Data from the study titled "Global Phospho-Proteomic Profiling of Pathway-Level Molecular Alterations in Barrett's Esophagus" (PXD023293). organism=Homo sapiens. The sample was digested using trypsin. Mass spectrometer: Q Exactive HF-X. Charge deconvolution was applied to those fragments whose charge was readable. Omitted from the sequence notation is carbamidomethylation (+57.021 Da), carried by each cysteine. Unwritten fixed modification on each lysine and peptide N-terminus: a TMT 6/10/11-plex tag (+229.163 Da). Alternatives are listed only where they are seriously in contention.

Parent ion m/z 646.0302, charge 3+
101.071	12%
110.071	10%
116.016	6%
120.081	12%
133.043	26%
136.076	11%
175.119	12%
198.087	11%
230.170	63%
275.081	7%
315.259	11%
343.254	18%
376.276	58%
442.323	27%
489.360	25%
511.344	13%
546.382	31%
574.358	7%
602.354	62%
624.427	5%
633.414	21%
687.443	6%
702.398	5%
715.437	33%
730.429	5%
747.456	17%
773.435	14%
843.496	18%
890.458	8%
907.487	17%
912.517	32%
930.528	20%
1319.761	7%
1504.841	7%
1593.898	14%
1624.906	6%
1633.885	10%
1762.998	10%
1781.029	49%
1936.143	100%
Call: LVCLQSVCNSGLK (confidence 99%)
Precursor mass error: +0.0 ppm
Protein match: Vacuolar protein sorting-associated protein 33A (VPS33A, Q96AX1)
Observed mass: 1935.069 Da
Order not shown by the fragments: none
Ions assigned:
230.17  cleaved tag
602.35  b3
376.28  y1
715.44  b4
912.52  b6-H2O
546.38  y3
442.32  b2
133.04  imm. C(cam)
489.36  y2
633.41  y4
930.53  b6
343.25  b1
843.50  b5
747.46  y5
907.49  y6
101.07  imm. Q
315.26  a1
890.46  y6-NH3
275.08  internal CN
574.36  a3
687.44  a4
730.43  y5-NH3